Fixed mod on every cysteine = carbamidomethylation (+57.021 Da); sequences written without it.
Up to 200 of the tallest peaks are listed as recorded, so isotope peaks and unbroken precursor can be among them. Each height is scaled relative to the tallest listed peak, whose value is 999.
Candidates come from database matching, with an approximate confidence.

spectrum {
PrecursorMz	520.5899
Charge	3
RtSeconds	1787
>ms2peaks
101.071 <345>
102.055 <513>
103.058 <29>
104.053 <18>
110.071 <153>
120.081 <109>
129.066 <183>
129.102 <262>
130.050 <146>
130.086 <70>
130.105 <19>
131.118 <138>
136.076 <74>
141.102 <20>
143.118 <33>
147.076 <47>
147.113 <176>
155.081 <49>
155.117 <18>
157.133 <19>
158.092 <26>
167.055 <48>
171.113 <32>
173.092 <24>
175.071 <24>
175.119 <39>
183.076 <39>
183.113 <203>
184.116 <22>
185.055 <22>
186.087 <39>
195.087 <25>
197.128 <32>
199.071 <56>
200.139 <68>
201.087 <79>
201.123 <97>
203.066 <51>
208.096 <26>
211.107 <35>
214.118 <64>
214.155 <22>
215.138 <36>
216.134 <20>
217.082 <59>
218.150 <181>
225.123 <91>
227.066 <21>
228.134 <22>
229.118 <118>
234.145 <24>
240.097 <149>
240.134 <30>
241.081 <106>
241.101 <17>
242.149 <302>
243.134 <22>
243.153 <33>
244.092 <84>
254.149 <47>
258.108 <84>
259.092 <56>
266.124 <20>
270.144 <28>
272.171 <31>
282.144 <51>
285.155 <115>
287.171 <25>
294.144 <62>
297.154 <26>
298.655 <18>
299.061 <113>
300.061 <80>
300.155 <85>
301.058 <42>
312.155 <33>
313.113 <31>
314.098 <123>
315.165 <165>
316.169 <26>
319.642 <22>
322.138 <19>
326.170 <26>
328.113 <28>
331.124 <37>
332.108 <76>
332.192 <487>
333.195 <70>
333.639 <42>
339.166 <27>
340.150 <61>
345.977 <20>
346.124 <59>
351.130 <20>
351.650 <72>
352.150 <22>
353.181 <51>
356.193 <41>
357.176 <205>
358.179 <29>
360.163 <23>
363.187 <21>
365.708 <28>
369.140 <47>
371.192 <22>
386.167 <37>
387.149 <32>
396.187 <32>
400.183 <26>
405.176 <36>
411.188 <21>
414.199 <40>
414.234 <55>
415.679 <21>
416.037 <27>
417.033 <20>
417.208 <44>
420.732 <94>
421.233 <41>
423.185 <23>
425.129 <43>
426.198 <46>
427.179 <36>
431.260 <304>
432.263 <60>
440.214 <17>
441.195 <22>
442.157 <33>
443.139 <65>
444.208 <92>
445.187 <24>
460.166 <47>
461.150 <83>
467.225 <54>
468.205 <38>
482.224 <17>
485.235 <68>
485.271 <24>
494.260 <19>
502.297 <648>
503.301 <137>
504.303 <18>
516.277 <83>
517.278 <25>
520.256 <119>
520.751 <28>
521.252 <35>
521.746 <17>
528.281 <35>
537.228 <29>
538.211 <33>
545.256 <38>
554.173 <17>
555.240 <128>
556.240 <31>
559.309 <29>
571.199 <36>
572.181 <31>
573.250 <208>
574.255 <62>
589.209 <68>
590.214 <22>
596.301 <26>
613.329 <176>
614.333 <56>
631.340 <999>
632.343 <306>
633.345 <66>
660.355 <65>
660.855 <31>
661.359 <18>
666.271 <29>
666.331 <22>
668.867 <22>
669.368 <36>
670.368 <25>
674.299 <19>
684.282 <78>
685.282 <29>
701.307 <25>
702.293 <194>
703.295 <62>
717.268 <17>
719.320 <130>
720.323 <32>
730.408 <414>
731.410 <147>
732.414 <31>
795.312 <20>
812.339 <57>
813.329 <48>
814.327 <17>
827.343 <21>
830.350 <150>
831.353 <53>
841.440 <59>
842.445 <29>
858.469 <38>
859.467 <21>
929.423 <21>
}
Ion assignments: 147.113 is y1, 218.150 is y2, 332.192 is y3, 431.260 is y4, 216.134 is y4 2+, 502.297 is y5, 631.340 is y6, 730.408 is y7, 365.708 is y7 2+, 858.469 is y8, 494.260 is y9 2+, 242.149 is b2, 357.176 is b3, 444.208 is b4, 573.250 is b5, 702.293 is b6, 830.350 is b7, 929.423 is b8, 129.102 is y1-H2O, 130.086 is y1-NH3, 200.139 is y2-H2O, 201.123 is y2-NH3, 315.165 is y3-NH3, 414.234 is y4-NH3, 485.271 is y5-NH3, 613.329 is y6-H2O, 841.440 is y8-NH3, 420.732 is y8-H2O 2+, 225.123 is b2-NH3, 339.166 is b3-H2O, 340.150 is b3-NH3, 426.198 is b4-H2O, 427.179 is b4-NH3, 555.240 is b5-H2O, 684.282 is b6-H2O, 812.339 is b7-H2O, 813.329 is b7-NH3, 214.155 is a2, 545.256 is a5, 674.299 is a6, 143.118 is internal-AV-CO, 158.092 is internal-NA-CO, 171.113 is internal-AV, 173.092 is internal-EA-CO, 175.071 is internal-DS-CO, 183.076 is internal-EA-H2O, 185.055 is internal-DS-H2O, 186.087 is internal-NA, 199.071 is internal-SE-H2O, 201.087 is internal-EA, 203.066 is internal-DS, 211.107 is internal-VE-H2O, 214.118 is internal-VN, 217.082 is internal-SE, 228.134 is internal-QV, 229.118 is internal-VE, 240.097 is internal-EQ-H2O, 241.081 is internal-EE-H2O, 244.092 is internal-QD, 258.108 is internal-EQ, 259.092 is internal-EE, 282.144 is internal-VEA-H2O, 285.155 is internal-AVN, 300.155 is internal-VEA, 313.113 is internal-QDS-H2O, 314.098 is internal-DSE-H2O, 328.113 is internal-SEE-H2O, 331.124 is internal-QDS, 332.108 is internal-DSE, 346.124 is internal-SEE, 356.193 is internal-AVNA, 369.140 is internal-EEQ-H2O, 387.149 is internal-EEQ, 414.199 is internal-EAVN, 460.166 is internal-QDSE, 461.150 is internal-DSEE, 101.071 is immonium Q, 102.055 is immonium E, 103.058 is immonium E M+1, 130.105 is y1-H2O M+1, 241.101 is internal-EQ-H2O M+1, 243.153 is b2 M+1, 316.169 is y3-NH3 M+1, 333.195 is y3 M+1, 358.179 is b3 M+1, 421.233 is y8-H2O 2+ M+1, 432.263 is y4 M+1, 503.301 is y5 M+1, 504.303 is y5 M+2, 556.240 is b5-H2O M+1, 574.255 is b5 M+1, 614.333 is y6-H2O M+1, 632.343 is y6 M+1, 633.345 is y6 M+2, 685.282 is b6-H2O M+1, 703.295 is b6 M+1, 731.410 is y7 M+1, 732.414 is y7 M+2, 814.327 is b7-NH3 M+1, 831.353 is b7 M+1, 842.445 is y8-NH3 M+1, 859.467 is y8 M+1
Proposed peptide: LQDSEEQVEAVNAK (0.99)
Mods: none; Theoretical neutral mass: 1558.7475 Da; Mass error: +0.2 ppm; Protein match: Myosin-3 (MYH3, P11055); Neutral mass: 1558.748 Da; Stretches of unproven order: L1-Q2

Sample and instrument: Material from Homo sapiens was analysed. Recorded for this sample: method: strong cation exchange fractionation; extract: strong cation exchange peptide fraction; fraction: SCX fraction X. The peptides come from proteins digested with trypsin. Spectra were acquired by HCD fragmentation.